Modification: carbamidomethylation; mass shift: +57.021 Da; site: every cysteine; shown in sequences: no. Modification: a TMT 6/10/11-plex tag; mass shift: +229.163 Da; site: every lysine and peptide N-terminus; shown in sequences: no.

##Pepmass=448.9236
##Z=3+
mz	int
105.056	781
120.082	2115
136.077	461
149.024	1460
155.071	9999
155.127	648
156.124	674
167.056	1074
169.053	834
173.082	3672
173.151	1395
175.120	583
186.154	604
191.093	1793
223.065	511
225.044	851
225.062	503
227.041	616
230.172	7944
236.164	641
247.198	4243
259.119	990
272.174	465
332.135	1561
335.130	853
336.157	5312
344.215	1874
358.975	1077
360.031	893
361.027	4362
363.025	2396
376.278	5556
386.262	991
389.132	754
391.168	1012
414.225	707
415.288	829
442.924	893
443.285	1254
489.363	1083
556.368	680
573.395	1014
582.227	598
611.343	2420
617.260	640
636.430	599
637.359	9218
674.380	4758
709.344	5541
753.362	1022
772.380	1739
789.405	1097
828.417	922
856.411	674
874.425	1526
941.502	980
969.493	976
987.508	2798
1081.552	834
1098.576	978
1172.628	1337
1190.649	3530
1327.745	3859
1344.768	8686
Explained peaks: 376.278 (y1); 489.363 (y2); 636.430 (y3); 789.405 (y4); 344.215 (b1); 443.285 (b2); 556.368 (b3); 709.344 (b4); 856.411 (b5); 969.493 (b6); 772.380 (y4-NH3); 415.288 (a2); 828.417 (a5); 941.502 (a6); 442.924 (p-H2O+++); 1344.768 (p); 120.082 (F immonium); 230.172 (tag ion)
Rank 1: NVLDFLK + a calcium ion in place of two protons (+37.947 Da) (site open)
Assignment confidence: fairly confident, 90%

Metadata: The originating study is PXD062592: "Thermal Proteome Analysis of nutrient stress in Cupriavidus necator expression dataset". Derived from Cupriavidus necator H16. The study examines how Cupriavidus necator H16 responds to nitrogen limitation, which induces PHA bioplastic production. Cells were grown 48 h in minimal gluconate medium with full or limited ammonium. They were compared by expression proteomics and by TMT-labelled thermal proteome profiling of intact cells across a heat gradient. The sample: strain: H16; material: cells. The peptides result from digestion with trypsin. Spectra were acquired on Q Exactive. The software merged each recognised isotope cluster into one peak at charge 1.